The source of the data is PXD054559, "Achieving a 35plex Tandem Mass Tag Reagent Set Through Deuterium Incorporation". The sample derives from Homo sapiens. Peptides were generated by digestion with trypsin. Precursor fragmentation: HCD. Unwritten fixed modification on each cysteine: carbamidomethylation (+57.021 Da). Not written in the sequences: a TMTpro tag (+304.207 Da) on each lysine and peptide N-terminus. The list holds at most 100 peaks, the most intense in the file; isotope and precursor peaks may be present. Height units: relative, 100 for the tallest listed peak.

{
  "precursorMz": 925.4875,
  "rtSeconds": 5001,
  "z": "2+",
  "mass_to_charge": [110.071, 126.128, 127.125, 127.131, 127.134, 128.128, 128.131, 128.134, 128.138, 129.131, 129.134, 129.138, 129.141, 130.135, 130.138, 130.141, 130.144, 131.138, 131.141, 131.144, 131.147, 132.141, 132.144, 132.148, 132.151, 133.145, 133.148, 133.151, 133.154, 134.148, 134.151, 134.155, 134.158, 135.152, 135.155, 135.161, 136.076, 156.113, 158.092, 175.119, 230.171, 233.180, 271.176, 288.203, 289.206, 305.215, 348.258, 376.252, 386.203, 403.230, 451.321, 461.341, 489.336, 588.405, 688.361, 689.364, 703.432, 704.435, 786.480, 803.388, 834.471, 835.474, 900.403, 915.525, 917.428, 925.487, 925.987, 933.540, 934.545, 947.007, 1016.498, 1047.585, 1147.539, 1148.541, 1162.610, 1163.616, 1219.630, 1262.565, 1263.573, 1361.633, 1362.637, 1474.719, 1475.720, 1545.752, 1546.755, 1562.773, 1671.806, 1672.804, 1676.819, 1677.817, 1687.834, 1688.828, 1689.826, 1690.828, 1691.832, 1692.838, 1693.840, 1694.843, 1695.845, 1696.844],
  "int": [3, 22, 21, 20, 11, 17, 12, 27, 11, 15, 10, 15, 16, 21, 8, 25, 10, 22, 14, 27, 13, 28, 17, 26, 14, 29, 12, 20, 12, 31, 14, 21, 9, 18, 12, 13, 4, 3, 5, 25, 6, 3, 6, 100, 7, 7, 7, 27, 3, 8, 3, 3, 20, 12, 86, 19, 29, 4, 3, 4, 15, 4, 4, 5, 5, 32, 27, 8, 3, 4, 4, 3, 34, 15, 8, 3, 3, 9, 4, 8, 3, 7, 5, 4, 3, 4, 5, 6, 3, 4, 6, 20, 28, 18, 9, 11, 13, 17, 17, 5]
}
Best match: ALVDMVNDGVEDLR
Estimated probability: 0.99
Mods: only the fixed ones
Calculated mass: 1848.9576 Da
Mass error: +1.5 ppm
Share of listed intensity explained: 86%
Bonds covered: 12 of 13
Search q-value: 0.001
Protein: Glutathione S-transferase P (GSTP1, P09211)
Species: Homo sapiens
Cleavage: one end was not made by the enzyme
Order not fixed by the main ion series: V10-E11
Fragment ions: tag reporter at 126.128; tag reporter at 127.125; tag reporter at 127.131; tag reporter at 127.134; tag reporter at 128.128; tag reporter at 128.131; tag reporter at 128.134; tag reporter at 128.138; tag reporter at 129.131; tag reporter at 129.134; tag reporter at 129.138; tag reporter at 129.141; tag reporter at 130.135; tag reporter at 130.138; tag reporter at 130.141; tag reporter at 130.144; tag reporter at 131.138; tag reporter at 131.141; tag reporter at 131.144; tag reporter at 131.147; tag reporter at 132.141; tag reporter at 132.144; tag reporter at 132.148; tag reporter at 132.151; tag reporter at 133.145; tag reporter at 133.148; tag reporter at 133.151; tag reporter at 133.154; tag reporter at 134.148; tag reporter at 134.151; tag reporter at 134.155; tag reporter at 134.158; tag reporter at 135.152; tag reporter at 135.155; tag reporter at 135.161; y1-NH3 at 158.092; y1 at 175.119; y2-NH3 at 271.176; y2 at 288.203; y2+i at 289.206; whole tag at 305.215; a1 at 348.258; b1 at 376.252; y3-NH3 at 386.203; y3 at 403.230; a2 at 461.341; b2 at 489.336; b3 at 588.405; y6 at 688.361; y6+i at 689.364; b4 at 703.432; b4+i at 704.435; y7 at 803.388; b5 at 834.471; b5+i at 835.474; y8-NH3 at 900.403; b6-H2O at 915.525; y8 at 917.428; precursor(2+) at 925.487; precursor(2+)+i at 925.987; b6 at 933.540; b6+i at 934.545; y9 at 1016.498; b7 at 1047.585; y10 at 1147.539; y10+i at 1148.541; b8 at 1162.610; b8+i at 1163.616; b9 at 1219.630; y11 at 1262.565; y11+i at 1263.573; y12 at 1361.633; y12+i at 1362.637; y13 at 1474.719; y13+i at 1475.720; b12-NH3 at 1545.752; b12-NH3+i at 1546.755; b12 at 1562.773